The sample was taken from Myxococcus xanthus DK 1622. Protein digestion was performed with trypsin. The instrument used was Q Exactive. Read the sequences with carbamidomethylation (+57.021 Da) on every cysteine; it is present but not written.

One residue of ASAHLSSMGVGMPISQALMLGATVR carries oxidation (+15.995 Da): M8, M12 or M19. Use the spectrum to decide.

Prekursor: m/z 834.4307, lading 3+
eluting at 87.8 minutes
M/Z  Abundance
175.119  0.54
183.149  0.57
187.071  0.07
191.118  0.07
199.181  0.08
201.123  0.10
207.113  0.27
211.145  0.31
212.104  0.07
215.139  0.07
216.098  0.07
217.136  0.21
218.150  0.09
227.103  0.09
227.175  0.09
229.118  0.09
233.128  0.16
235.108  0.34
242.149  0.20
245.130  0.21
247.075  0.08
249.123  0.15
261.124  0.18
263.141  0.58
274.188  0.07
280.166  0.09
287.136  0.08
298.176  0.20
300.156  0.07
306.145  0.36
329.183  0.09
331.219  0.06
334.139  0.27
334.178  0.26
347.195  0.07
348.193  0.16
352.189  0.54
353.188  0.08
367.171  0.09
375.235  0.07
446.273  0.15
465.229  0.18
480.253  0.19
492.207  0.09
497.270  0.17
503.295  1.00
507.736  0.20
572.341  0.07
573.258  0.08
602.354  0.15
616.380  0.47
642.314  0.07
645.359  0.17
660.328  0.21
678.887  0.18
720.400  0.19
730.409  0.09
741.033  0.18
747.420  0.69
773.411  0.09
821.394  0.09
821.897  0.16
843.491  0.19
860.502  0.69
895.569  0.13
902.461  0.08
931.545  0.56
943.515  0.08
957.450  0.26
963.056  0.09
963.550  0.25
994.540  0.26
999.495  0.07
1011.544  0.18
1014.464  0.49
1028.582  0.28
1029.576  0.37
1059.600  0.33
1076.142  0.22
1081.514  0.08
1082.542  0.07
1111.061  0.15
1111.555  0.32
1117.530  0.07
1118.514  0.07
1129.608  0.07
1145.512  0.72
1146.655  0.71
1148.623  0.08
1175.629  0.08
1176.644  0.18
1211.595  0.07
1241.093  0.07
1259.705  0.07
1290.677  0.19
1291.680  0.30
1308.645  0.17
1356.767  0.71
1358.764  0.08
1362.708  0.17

The assignment to M8 agrees with b11++ at 507.736, b10 at 957.450 and b11 at 1014.464, while the assignment to M12 does not. Placement on M8 fits y8 at 860.502, b12 at 1145.512 and y13 at 1356.767; placement on M19 does not. Assigned site M8: ASAHLSSM[Oxidation]GVGMPISQALMLGATVR.

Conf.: secure, 99%
Peak identities:
- 175.119: y1
- 274.188: y2
- 375.235: y3
- 446.273: y4
- 503.295: y5
- 616.380: y6
- 747.420: y7
- 860.502: y8
- 931.545: y9
- 1059.600: y10
- 1259.705: y12
- 1356.767: y13
- 678.887: y13++
- 367.171: b4
- 480.253: b5
- 957.450: b10
- 1014.464: b11
- 507.736: b11++
- 1145.512: b12
- 573.258: b12++
- 821.394: b17++
- 1129.608: y11-NH3
- 212.104: b3-H2O
- 1081.514: b12-CH4SO
- 242.149: LGA internal
- 280.166: PIS-H2O internal
- 287.136: SQA internal
- 298.176: PIS internal
- 329.183: ISQ internal
- 497.270: PISQA internal
- 821.897: b17++ 13C
Likely co-fragmented peptide: SAFADFGQLQAAIEAK, 2+, precursor 833.93. Ions: y2 218.150, b3 306.145, y3 347.195, b5 492.207, y6 602.354, y7 730.409, y8 843.491, y12 1290.677